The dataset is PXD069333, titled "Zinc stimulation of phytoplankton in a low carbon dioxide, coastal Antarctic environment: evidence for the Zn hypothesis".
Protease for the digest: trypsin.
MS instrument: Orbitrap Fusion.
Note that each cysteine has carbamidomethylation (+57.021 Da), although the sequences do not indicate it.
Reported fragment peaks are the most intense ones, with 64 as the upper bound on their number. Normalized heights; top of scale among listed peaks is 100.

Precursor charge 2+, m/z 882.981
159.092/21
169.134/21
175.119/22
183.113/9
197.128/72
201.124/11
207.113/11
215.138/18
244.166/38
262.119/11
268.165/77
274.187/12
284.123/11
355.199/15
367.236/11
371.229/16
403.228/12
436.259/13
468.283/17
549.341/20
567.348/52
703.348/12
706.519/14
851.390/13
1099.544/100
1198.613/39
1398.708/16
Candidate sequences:
#1 VPVASLVPDALSDWAPK [fairly high]
Modified residues: none
Elemental formula: C82H129N19O24
Calculated monoisotopic mass: 1763.9458 Da
Backbone bonds with an ion: 6 of 16
Measured neutral mass: 1763.947 Da
Residues whose order the peaks leave open: V1-P2, V3-A4, S5-L6, P8-L11, S12-A15, P16-K17
Annotated peaks: 159.092 (immonium W); 169.134 (a2+); 183.113 (internal SL-H2O); 197.128 (b2+); 201.124 (internal SL); 244.166 (y2+); 268.165 (internal PVA); 284.123 (internal PDA); 355.199 (internal PVAS); 367.236 (b4+); 371.229 (internal VASL); 436.259 (b5-H2O+); 468.283 (internal PVASL); 549.341 (b6-H2O+); 567.348 (b6+); 703.348 (y6+); 1099.544 (y10+); 1198.613 (y11+)